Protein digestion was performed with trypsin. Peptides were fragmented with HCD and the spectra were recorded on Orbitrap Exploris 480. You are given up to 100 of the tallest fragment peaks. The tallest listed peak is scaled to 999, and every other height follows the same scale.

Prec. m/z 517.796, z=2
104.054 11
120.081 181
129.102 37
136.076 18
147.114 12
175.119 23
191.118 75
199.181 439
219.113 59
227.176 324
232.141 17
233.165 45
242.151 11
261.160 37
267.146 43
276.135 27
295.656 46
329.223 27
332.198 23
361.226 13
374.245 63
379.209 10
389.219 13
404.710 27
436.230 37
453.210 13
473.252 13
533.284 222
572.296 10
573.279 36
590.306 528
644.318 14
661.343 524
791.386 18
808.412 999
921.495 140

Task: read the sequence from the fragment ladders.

The precursor ion (m/z 517.796, charge 2+) has a neutral mass of 1033.577 Da.

Stepping through the y ions from the C-terminus, beginning from water plus a proton (19.018):
y1 175.119: +156.101 = R
y2 232.141: +57.022 = G
y3 379.209: +147.068 = F
y4 436.230: +57.021 = G
y5 533.284: +97.054 = P
y6 590.306: +57.022 = G
y7 661.343: +71.037 = A
y8 808.412: +147.069 = F
y9 921.495: +113.083 = L/I
Taking the last y ion from MH+ leaves 113.09 = L/I

b fragments, read from the N-terminus, starting with one proton (1.007):
b2 227.176: +226.169 = perhaps L/I + L/I
b3 374.245: +147.069 = F

Peptide match ILFAGPGFGR; calc. mass 1033.571 Da. The mass differences alone cannot distinguish L from I.

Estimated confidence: 0.99
Assigned peaks:
y8: 808.412
y6: 590.306
y7: 661.343
a2: 199.181
b2: 227.176
y5: 533.284
immonium F: 120.081
y9: 921.495
int. FA-CO: 191.118
b3: 374.245
int. FA: 219.113
y6^2: 295.656
int. LF-CO: 233.165
y5^2: 267.146
int. LF: 261.160
y4: 436.230
y6-NH3: 573.279
y8^2: 404.710
int. FAG: 276.135
int. LFA: 332.198
y1: 175.119
y8-NH3: 791.386
y2: 232.141
y7-NH3: 644.318
int. LFAG: 389.219
y3: 379.209